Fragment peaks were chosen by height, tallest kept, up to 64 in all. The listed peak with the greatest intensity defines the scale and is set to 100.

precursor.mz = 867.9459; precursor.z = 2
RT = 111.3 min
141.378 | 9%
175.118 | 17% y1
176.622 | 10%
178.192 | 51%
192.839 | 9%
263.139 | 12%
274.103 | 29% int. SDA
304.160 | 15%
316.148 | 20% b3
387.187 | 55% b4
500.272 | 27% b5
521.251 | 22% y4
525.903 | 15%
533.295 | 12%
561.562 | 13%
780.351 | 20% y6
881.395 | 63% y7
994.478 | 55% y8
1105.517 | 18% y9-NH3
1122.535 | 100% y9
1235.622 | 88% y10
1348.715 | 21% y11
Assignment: ISDALLQLTC(cam)VSC(cam)VR, confident, 99%
Mass error: -1.8 ppm | Share of listed intensity explained: 79% | Bond coverage: 9 of 14 | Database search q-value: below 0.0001 | Protein: Inverted formin-2 (INF2, Q27J81) | Residues: 92-106 | Order taken from the database: I1-D3, C10-V11, S12-V14

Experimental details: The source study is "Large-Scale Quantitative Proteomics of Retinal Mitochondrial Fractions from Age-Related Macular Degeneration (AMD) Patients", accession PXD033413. The biological material was derived from Homo sapiens. Conditions of this sample: material: retinal pigment epithelium, organelle-enriched fraction; clinical group: early AMD (Minnesota Grading System stage 2). Peptides were generated by digestion with trypsin. Data acquired on Orbitrap Fusion Lumos.